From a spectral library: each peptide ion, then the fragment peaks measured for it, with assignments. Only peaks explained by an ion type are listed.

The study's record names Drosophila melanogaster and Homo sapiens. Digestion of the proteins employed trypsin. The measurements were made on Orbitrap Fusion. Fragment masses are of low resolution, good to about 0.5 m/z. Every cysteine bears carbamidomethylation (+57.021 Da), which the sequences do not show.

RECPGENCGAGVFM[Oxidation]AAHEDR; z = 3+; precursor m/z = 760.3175
120.06 47 imm. F
129.09 39 a1
175.10 43 y1
278.84 52 y4(2+)
290.11 71 y2
314.04 28 y5(2+)
349.70 23 y6(2+)
419.18 38 y3
422.23 25 b7(2+)
446.18 46 b3
530.89 40 b9(2+)
556.18 88 y4
557.38 41 y4 iso1
566.45 58 b10(2+)
574.77 31 y10(2+)
594.86 75 b11(2+)
600.05 27 b5
627.19 68 y5
644.26 45 b12(2+)
698.18 100 y6
699.30 53 y6 iso1
729.24 63 b6
754.46 78 p-18(3+)
843.21 40 b7
845.20 59 y7
846.29 31 y7 iso1
917.40 40 y17(2+)
992.31 99 y8
993.31 51 y8 iso1
1060.32 37 b9
1131.38 31 b10
1132.37 23 b10 iso1
1148.43 28 y10
1188.34 60 b11
1189.31 29 b11 iso1
Confidence: 99%

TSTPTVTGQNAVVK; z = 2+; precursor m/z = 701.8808
129.10 40 y1-18
147.10 26 y1
189.02 11 b2
246.13 18 y2
272.08 49 b3-18
345.16 8 y3
416.11 9 y4
470.10 10 b5-18
513.14 9 y5-17
557.34 100 y11(2+)
598.82 44 y12-18(2+)
607.73 26 y12(2+)
658.20 9 y6
670.15 16 b7-18
698.26 9 y7-17
715.23 23 y7
816.29 75 y8
817.24 33 y8 iso1
915.32 33 y9
916.38 24 y9 iso1
1016.38 20 y10
1017.31 12 y10 iso1
1113.48 38 y11
1114.41 27 y11 iso1
Confidence: 99%

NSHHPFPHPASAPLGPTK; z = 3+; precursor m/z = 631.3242
147.03 100 y1
339.08 57 b3
360.86 33 b6(2+)
402.10 30 y4
448.17 42 a4
469.85 62 y10(2+)
476.09 52 b4
587.23 74 y12(2+)
605.26 41 b11(2+)
612.33 62 y6
680.28 41 b13-18(2+)
708.84 71 y14(2+)
774.23 37 b15(2+)
777.41 34 y15(2+)
938.37 89 y10
939.40 57 y10 iso1
Confidence: 99%